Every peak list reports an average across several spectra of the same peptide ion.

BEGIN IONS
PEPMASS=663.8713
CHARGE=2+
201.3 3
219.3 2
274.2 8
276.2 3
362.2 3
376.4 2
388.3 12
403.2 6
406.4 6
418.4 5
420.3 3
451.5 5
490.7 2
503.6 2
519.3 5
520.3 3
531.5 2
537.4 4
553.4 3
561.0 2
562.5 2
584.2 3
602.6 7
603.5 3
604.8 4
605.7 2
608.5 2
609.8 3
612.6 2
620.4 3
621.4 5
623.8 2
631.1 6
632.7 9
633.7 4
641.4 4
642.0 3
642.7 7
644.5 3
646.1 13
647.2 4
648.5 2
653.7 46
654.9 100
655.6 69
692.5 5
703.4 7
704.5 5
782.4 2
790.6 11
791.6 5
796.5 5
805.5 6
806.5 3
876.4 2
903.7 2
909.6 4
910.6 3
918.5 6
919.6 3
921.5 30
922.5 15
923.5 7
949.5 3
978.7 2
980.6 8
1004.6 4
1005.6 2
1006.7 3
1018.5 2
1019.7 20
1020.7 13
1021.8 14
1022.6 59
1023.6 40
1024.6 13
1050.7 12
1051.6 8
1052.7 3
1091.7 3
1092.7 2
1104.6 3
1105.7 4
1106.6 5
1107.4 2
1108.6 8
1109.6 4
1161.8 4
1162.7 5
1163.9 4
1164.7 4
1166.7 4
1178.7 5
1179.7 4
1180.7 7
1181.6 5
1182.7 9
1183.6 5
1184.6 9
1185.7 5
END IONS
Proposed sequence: [+304.2054]-TMSTALAATR
How sure: near certain
Modifications: an iTRAQ 8-plex tag on the N-terminus; Elemental formula: C48[13C]7H99N16[15N]O18S; Monoisotopic mass: 1325.7280 Da; Explained intensity: 25%; Species: Arabidopsis thaliana
Annotated peaks:
  276.2 y2
  418.4 y4
  703.4 y7
  790.6 y8
  921.5 y9
  406.4 b1
  537.4 b2
  796.5 b5
  909.6 b6
  980.6 b7
  519.3 b2-18
  654.9 precursor-18^2
  791.6 y8+i
  922.5 y9+i

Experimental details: The sample material stems from Arabidopsis thaliana. Fragmentation technique: CID. Expect fragment mass errors of up to 0.5 m/z.